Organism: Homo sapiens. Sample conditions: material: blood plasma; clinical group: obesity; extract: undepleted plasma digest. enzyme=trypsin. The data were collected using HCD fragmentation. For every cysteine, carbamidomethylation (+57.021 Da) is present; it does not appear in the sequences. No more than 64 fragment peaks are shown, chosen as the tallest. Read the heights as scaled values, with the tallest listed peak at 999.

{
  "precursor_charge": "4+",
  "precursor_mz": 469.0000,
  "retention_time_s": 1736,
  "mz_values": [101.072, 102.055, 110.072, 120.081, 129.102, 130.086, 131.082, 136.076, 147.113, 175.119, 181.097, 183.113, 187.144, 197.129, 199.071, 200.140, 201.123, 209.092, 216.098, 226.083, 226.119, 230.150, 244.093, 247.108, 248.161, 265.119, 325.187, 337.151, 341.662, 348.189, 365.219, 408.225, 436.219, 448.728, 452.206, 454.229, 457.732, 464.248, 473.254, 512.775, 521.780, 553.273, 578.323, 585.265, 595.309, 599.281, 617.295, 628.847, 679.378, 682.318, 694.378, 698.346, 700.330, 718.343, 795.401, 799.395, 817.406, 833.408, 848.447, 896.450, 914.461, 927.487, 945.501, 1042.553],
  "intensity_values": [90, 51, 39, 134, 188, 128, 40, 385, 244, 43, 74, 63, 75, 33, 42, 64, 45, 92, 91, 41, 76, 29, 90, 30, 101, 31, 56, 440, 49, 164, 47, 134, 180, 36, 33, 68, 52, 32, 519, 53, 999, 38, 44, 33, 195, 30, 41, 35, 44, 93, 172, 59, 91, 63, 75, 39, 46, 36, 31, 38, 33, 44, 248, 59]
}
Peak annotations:
- 147.11: y1 +K
- 248.16: y2 +T
- 848.45: y7
- 945.50: y8 +P
- 473.25: y8++
- 1042.55: y9 +P
- 521.78: y9++
- 348.19: y9+++
- 578.32: y10++ +L
- 628.85: y11++ +T
- 454.23: b4
- 617.30: b5 +Y
- 718.34: b6 +T
- 129.10: y1-H2O
- 130.09: y1-NH3
- 230.15: y2-H2O
- 927.49: y8-H2O
- 464.25: y8-H2O++
- 512.78: y9-H2O++
- 209.09: b2-H2O
- 337.15: b3-H2O
- 436.22: b4-H2O
- 599.28: b5-H2O
- 700.33: b6-H2O
- 102.06: a1
- 226.12: int(PQ)
- 247.11: int(YT-H2O)
- 265.12: int(YT)
- 325.19: int(PQV)
- 553.27: int(PPSRD)
- 585.27: int(PSRDE)
- 682.32: int(PPSRDE)
- 698.35: int(PSRDEL)
- 101.07: immonium Q
- 136.08: immonium Y
Proposed peptide: EPQVYTLPPSRDELTK
Est. probability: 0.99
Precursor mass error: +4.3 ppm
Order not fixed by the main ion series: E1-V4, S10-L14